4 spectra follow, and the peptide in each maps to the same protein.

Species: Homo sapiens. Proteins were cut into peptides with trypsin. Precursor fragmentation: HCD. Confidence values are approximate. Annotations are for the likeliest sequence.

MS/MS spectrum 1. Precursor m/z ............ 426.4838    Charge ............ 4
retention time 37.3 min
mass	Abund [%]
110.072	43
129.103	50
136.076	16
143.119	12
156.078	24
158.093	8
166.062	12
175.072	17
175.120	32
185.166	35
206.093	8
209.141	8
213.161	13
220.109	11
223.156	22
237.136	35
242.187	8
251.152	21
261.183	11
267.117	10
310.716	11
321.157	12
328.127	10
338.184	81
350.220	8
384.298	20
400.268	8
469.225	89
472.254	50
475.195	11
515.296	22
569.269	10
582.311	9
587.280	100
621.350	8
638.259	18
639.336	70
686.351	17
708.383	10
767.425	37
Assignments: {"imm H": 110.07, "imm Y": 136.08, "y1-NH3": 158.09, "a2": 175.07, "y1": 175.12, "int VH-CO": 209.14, "int HI-CO": 223.16, "int VH": 237.14, "int IK": 242.19, "int HI": 251.15, "y2-NH3": 321.16, "y2": 338.18, "int VHI": 350.22, "y3": 469.23, "b4": 472.25, "b5-H2O": 569.27, "y4": 582.31, "b5": 587.28, "y5": 639.34, "b6": 686.35, "y6": 767.43}
Matches:
1. DSIRDVHIKGIMYR	very strong

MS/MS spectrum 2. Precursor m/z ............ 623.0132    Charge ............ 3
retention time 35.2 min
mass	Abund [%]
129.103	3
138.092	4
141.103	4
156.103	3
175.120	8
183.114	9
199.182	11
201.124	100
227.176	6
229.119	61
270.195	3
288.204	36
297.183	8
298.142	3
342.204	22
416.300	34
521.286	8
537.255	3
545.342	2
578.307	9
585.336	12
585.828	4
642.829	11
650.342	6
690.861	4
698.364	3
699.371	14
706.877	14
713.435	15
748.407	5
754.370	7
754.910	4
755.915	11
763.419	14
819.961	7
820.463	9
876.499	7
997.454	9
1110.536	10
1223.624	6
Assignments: {"y1-H2O": 129.10, "int LL-CO": 199.18, "a2": 201.12, "int LL": 227.18, "b2": 229.12, "int IR": 270.20, "int PAE": 298.14, "b3": 342.20, "y3": 416.30, "int NEHR": 537.26, "y4": 545.34, "y9++": 585.34, "y11++": 706.88, "y6": 713.44, "y12-NH3++": 754.91, "y12++": 763.42, "y13++": 819.96, "y13++ iso1": 820.46, "y7": 876.50}
Matches:
1. DLLINEHRYPAEIRK	very strong

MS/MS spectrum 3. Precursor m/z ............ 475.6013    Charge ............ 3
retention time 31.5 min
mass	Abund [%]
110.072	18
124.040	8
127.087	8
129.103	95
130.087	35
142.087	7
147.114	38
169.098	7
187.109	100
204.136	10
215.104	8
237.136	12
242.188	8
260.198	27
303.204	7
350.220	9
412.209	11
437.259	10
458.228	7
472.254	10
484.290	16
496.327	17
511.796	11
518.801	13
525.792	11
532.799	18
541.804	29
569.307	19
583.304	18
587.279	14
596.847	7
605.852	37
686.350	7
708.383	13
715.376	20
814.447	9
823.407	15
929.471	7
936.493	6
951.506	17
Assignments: {"imm H": 110.07, "y1-H2O": 129.10, "y1-NH3": 130.09, "y1": 147.11, "a2": 187.11, "b2": 215.10, "int VH": 237.14, "y2-H2O": 242.19, "y2": 260.20, "int VHI": 350.22, "y11+++": 437.26, "b4": 458.23, "int DSIR": 472.25, "y8++": 484.29, "y4": 496.33, "y9-H2O++": 532.80, "y9++": 541.80, "b10++": 583.30, "y10-H2O++": 596.85, "y10++": 605.85, "b7": 814.45, "b8": 929.47}
Matches:
1. DVKDSIRDVHIK	very strong

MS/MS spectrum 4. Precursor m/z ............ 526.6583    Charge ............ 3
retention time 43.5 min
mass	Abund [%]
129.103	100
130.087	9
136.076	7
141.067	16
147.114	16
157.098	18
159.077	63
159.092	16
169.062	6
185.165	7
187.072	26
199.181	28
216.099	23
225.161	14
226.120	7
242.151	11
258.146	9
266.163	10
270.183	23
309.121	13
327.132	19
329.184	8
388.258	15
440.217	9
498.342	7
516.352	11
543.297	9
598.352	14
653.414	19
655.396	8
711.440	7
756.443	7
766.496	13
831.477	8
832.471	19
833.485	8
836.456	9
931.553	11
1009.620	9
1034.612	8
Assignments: {"a2": 129.10, "y1-NH3": 130.09, "y1": 147.11, "b2": 157.10, "imm W": 159.09, "int LQ": 242.15, "y2-NH3": 258.15, "int HK": 266.16, "b3": 270.18, "y3": 388.26, "y4-H2O": 498.34, "y4": 516.35, "int LWDK": 543.30, "y9++": 598.35, "y5": 653.41, "y11++": 711.44, "y6": 766.50, "y8": 1009.62}
Matches:
1. GVLLWDKIHKLQK	very strong

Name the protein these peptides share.
5'-nucleotidase domain-containing protein 3 (NT5DC3, Q86UY8).

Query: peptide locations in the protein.
DLLINEHRYPAEIRK (124-138), DVKDSIRDVHIK (249-260), DSIRDVHIKGIMYR (252-265), GVLLWDKIHKLQK (349-361).

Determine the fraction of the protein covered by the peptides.
8% coverage, from 45 of 548 residues.